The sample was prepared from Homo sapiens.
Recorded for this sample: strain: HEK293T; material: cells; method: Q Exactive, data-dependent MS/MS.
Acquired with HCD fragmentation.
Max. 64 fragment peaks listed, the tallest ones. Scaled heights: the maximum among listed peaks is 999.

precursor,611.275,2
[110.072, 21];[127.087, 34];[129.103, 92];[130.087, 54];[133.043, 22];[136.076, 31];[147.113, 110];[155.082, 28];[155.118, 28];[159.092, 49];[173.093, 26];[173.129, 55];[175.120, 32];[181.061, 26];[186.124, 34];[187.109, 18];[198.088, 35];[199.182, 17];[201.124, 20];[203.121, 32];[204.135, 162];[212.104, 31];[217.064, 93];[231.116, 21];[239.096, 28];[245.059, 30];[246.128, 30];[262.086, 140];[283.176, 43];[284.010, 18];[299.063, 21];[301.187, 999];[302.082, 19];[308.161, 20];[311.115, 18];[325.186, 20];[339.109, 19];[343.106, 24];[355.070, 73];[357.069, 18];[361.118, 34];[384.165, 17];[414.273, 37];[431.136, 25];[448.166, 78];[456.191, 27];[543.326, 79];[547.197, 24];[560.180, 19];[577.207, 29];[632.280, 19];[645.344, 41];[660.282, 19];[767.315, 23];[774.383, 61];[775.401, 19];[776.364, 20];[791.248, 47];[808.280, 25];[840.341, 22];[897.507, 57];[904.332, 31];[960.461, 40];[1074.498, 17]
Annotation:
m/z 127.09: internal PG-CO
m/z 129.10: y1-H2O
m/z 130.09: y1-NH3
m/z 133.04: immonium C(cam)
m/z 147.11: y1
m/z 155.08: internal PG
m/z 159.09: immonium W
m/z 186.12: y2-H2O
m/z 187.11: y2-NH3
m/z 198.09: b2-CH4SO
m/z 204.14: y2
m/z 245.06: b2-NH3
m/z 262.09: b2
m/z 283.18: y3-H2O
m/z 301.19: y3
m/z 343.11: internal EC(cam)A-H2O
m/z 361.12: internal EC(cam)A
m/z 384.17: b3-CH4SO
m/z 414.27: y4
m/z 431.14: b3-NH3
m/z 448.17: b3
m/z 547.20: internal WEC(cam)A
m/z 560.18: b4-NH3
m/z 577.21: b4
m/z 645.34: y6
m/z 774.38: y7
m/z 791.25: b6-NH3
m/z 808.28: b6
m/z 904.33: b7-NH3
m/z 960.46: y8
m/z 1074.50: y9
Candidates, best first:
1. M(ox)NWEC(cam)AIPGK: 0.99
Elemental formula: C52H80N14O16S2; Calculated mass: 1220.5318 Da; Bonds covered: 8 of 9; Protein match: SUMO-conjugating enzyme UBC9 (UBE2I, P63279); Protein's organism: Homo sapiens; Order not fixed by the main ion series: C5-A6